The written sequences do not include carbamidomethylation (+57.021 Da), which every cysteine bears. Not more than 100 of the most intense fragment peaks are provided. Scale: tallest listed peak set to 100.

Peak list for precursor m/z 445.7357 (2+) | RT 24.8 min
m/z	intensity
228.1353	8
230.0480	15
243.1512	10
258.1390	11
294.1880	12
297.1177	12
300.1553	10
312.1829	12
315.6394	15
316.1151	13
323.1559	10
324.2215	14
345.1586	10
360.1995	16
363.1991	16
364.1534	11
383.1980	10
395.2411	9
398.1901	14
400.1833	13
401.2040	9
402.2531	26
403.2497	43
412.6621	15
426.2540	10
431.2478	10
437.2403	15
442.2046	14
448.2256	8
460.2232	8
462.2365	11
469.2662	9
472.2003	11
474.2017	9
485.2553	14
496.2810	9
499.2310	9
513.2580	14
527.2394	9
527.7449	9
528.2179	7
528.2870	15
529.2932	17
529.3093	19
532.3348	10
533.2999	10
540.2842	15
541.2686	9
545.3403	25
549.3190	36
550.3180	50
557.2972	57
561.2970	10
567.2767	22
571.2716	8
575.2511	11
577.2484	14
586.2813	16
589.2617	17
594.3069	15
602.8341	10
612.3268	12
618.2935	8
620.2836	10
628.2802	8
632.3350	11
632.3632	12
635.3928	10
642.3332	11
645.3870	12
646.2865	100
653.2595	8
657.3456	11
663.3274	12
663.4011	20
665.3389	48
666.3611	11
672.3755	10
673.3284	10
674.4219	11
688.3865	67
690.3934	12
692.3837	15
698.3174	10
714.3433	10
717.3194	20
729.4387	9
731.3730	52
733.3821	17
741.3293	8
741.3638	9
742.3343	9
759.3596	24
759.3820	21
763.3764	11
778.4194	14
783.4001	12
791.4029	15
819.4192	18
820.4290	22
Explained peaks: y4 (431.25) | y6 (688.39) | y7 (819.42) | b4 (460.22) | b5 (589.26) | b6 (646.29) | b7 (759.36) | y7-H2O²⁺ (401.20) | b4-H2O (442.20) | b6-H2O (628.28) | b7-H2O (741.36) | b7-NH3 (742.33) | a7 (731.37)
Call: AMKEEGLI (99%)
Modifications: none
Formula: C38H67N9O13S
Calculated monoisotopic mass: 889.4579 Da
Mass error: -1.2 ppm
Intensity explained: 21%
Cleavages seen: 6 of 7
Taxon: Brucella abortus
Observed mass: 889.457 Da

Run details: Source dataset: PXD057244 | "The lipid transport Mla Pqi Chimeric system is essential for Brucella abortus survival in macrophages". The sample material stems from Brucella abortus. Conditions of this sample: material: cell lysate; extract: Strep-tag affinity pull-down of MpcA (MagStrep XT beads). enzyme=trypsin. The data come from timsTOF Pro.